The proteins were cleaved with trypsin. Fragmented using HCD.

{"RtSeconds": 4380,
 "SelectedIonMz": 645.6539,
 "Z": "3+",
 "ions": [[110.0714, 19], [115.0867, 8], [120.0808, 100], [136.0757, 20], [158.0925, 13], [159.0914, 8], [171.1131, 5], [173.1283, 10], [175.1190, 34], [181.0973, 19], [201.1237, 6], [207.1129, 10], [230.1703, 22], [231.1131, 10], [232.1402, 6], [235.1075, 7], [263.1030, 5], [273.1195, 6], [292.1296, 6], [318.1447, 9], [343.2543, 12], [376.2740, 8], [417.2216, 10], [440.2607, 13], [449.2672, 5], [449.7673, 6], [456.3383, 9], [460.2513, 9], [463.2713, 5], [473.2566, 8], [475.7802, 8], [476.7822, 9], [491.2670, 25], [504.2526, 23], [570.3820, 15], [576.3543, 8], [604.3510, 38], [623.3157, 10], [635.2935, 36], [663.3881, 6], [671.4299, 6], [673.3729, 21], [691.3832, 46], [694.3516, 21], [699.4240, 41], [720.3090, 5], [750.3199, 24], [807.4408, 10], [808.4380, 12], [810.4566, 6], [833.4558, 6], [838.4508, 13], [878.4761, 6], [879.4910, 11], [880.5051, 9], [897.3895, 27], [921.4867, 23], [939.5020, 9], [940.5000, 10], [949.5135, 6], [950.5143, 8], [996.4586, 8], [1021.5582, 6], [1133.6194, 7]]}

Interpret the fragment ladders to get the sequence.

In neutral form, the 3+ precursor at m/z 645.6539 has a mass of 1933.940 Da.

Beginning at water plus a proton (19.018), read the y ions from the C-terminus:
y1 175.1190: +156.1012 = R
y2 232.1402: +57.0212 = G
y4 417.2216: +185.0814 = a gap consistent with A + N, or G + Q
y5 504.2526: +87.0310 = S
y6 635.2935: +131.0409 = M
y7 750.3199: +115.0264 = D
y8 897.3895: +147.0696 = F
y9 996.4586: +99.0691 = V
From the final y ion to the whole peptide (MH+): 938.49 = a stretch of undetermined residues

b series, reading in from the N-terminus, initial value a proton (1.007):
b? 491.2670: +490.2597 = a gap consistent with C(+57.02) + T, or F + N, or M(+15.99) + N, after taking off the terminal +229.16
b? 604.3510: +113.0840 = L/I
b? 691.3832: +87.0322 = S
b? 838.4508: +147.0676 = F
b? 939.5020: +101.0512 = T

Combined: [490.2597]LSFTVFDMS[185.0814]GR. These steps give only the mass of each gap. Any L could be I.

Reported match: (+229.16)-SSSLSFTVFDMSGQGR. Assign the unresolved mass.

- (+229.16)-SSS: calculated 490.259, observed 490.2597
- GQ: calculated 185.080, observed 185.0814
Whole peptide: calculated 1933.941 Da, measured 1933.940.

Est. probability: 0.99
Peak labels: 175.1190 [y1 +R] | 232.1402 [y2 +G] | 417.2216 [y4 +GQ] | 504.2526 [y5 +S] | 635.2935 [y6 +M] | 750.3199 [y7 +D] | 897.3895 [y8 +F] | 996.4586 [y9 +V] | 491.2670 [b3 +(+229.16)-SSS] | 604.3510 [b4 +L] | 691.3832 [b5 +S] | 838.4508 [b6 +F] | 939.5020 [b7 +T] | 158.0925 [y1-NH3] | 473.2566 [b3-H2O] | 673.3729 [b5-H2O] | 921.4867 [b7-H2O] | 463.2713 [a3] | 576.3543 [a4] | 663.3881 [a5] | 810.4566 [a6] | 173.1283 [int SL-CO] | 201.1237 [int SL] | 207.1129 [int SF-CO] | 235.1075 [int SF] | 263.1030 [int FD] | 273.1195 [int SGQ] | 120.0808 [imm(F)] | 230.1703 [cleaved tag] | 940.5000 [b7 isotope]